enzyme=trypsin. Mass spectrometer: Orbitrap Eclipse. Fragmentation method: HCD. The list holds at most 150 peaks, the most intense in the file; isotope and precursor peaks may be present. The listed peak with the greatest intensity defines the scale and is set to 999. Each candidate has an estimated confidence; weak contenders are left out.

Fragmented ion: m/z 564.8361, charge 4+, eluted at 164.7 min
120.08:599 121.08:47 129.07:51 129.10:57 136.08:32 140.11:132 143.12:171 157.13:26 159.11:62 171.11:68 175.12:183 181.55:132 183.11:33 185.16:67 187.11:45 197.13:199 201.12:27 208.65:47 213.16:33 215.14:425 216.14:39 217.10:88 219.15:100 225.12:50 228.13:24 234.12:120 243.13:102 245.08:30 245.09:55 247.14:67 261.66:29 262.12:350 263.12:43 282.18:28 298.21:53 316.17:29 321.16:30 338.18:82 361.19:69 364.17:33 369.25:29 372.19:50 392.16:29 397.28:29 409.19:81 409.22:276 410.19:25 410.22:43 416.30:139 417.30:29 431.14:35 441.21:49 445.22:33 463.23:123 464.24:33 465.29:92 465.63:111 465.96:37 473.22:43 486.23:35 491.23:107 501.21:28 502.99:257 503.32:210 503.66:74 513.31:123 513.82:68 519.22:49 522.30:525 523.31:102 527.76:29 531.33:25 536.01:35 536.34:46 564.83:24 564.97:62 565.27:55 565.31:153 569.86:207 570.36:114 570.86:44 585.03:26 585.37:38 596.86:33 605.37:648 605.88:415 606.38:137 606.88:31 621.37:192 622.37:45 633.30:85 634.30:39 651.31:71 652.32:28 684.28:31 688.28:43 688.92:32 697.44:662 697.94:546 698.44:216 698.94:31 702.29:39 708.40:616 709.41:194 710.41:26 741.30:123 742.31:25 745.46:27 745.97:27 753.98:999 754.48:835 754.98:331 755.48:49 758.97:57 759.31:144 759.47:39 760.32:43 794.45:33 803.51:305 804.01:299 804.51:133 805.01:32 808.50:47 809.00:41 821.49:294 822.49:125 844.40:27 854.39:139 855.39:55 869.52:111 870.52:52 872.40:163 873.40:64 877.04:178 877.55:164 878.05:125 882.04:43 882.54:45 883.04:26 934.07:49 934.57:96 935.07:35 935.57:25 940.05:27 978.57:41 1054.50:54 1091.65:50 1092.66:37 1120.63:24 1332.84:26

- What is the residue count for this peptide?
  The peptide has 18 residues.

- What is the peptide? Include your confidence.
  1) EIFNFVLK(prop)AIRPQIDLKR (prob. 0.90)

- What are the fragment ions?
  [(175.12, "y1"), (416.30, "y3"), (208.65, "y3(2+)"), (531.33, "y4"), (869.52, "y7"), (513.31, "y8(2+)"), (569.86, "y9(2+)"), (605.37, "y10(2+)"), (697.44, "y11(2+)"), (465.29, "y11(3+)"), (753.98, "y12(2+)"), (502.99, "y12(3+)"), (803.51, "y13(2+)"), (536.01, "y13(3+)"), (877.04, "y14(2+)"), (585.03, "y14(3+)"), (934.07, "y15(2+)"), (243.13, "b2"), (651.31, "b5"), (596.86, "y10-17(2+)"), (688.92, "y11-17(2+)"), (745.46, "y12-17(2+)"), (225.12, "b2-18"), (372.19, "b3-18"), (486.23, "b4-18"), (633.30, "b5-18"), (215.14, "a2"), (185.16, "int(VL-28)"), (213.16, "int(VL)"), (219.15, "int(FV-28)"), (234.12, "int(FN-28)"), (247.14, "int(FV)"), (262.12, "int(FN)"), (298.21, "int(LK(prop))"), (361.19, "int(NFV)"), (369.25, "int(LK(prop)A)"), (397.28, "int(VLK(prop))"), (409.19, "int(FNF)"), (120.08, "imm. F"), (121.08, "imm. F+i"), (216.14, "a2+i"), (263.12, "int(FN)+i"), (410.19, "int(FNF)+i"), (417.30, "y3+i"), (465.63, "y11(3+)+i"), (465.96, "y11(3+)+2i"), (503.32, "y12(3+)+i"), (503.66, "y12(3+)+2i"), (513.82, "y8(2+)+i"), (536.34, "y13(3+)+i"), (570.36, "y9(2+)+i"), (570.86, "y9(2+)+2i"), (585.37, "y14(3+)+i"), (605.88, "y10(2+)+i"), (606.38, "y10(2+)+2i"), (606.88, "y10(2+)+3i"), (634.30, "b5-18+i"), (652.32, "b5+i"), (697.94, "y11(2+)+i"), (698.44, "y11(2+)+2i"), (698.94, "y11(2+)+3i"), (745.97, "y12-17(2+)+i"), (754.48, "y12(2+)+i"), (754.98, "y12(2+)+2i"), (755.48, "y12(2+)+3i"), (804.01, "y13(2+)+i"), (804.51, "y13(2+)+2i"), (805.01, "y13(2+)+3i"), (870.52, "y7+i"), (877.55, "y14(2+)+i"), (878.05, "y14(2+)+2i"), (934.57, "y15(2+)+i"), (935.07, "y15(2+)+2i"), (935.57, "y15(2+)+3i")]

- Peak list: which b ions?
  b2 and b5.

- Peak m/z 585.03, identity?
  m/z 585.03 is labelled y14(3+), which refers to the last 14 residues (FVLKAIRPQIDLKR), charge 3+.

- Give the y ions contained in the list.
  y1, y3, y4, y7, y8, y9, y10, y11, y12, y13, y14 and y15.